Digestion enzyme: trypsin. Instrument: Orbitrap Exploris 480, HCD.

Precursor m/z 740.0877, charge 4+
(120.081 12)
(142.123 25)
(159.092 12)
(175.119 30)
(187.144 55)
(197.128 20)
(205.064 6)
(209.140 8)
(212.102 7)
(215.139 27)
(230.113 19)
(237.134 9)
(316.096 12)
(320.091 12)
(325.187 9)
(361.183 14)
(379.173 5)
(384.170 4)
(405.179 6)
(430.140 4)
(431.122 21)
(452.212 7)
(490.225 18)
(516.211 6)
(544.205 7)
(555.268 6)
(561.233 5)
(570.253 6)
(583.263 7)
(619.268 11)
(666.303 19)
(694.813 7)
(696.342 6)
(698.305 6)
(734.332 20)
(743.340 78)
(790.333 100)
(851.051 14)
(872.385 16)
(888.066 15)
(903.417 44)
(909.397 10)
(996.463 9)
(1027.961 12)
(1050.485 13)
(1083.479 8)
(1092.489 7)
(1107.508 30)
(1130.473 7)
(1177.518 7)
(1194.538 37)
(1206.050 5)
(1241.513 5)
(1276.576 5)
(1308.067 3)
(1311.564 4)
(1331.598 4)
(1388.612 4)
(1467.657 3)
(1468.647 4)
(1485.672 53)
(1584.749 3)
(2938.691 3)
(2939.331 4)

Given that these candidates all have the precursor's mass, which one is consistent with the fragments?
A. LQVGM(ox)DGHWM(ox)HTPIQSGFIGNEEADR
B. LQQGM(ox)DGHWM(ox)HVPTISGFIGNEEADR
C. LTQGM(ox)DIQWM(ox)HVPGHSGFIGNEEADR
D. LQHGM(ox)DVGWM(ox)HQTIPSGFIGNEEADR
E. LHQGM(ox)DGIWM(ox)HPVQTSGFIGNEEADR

Option C: LTQGM(ox)DIQWM(ox)HVPGHSGFIGNEEADR.

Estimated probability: 0.99
Assigned peaks: y7 at 790.333, y14^2 at 743.340, a2 at 187.144, y14 at 1485.672, b8 at 903.417, y11 at 1194.538, y10 at 1107.508, y1 at 175.119, b2 at 215.139, y14-18^2 at 734.332, b2-18 at 197.128, internal TQ at 230.113, y12^2 at 666.303, y4 at 490.225, y23^3 at 872.385, y3 at 361.183, y9 at 1050.485, internal GM(ox)D at 320.091, b18^2 at 1027.961, immonium W at 159.092, immonium F at 120.081, y5 at 619.268, b3-18 at 325.187, internal HV at 237.134, y19-17^2 at 1083.479, internal HV-28 at 209.140, y8^2 at 452.212, internal TQ-18 at 212.102, y13^2 at 694.813, y11-17 at 1177.518, internal PGHSGF at 583.263, internal WM(ox)HV at 570.253, internal GM(ox) at 205.064, internal PGHS at 379.173, y21^2 at 1206.050, internal M(ox)HV at 384.170, y13 at 1388.612, y12 at 1331.598, y14-17 at 1468.647, y15 at 1584.749, y14-18 at 1467.657, y23^2 at 1308.067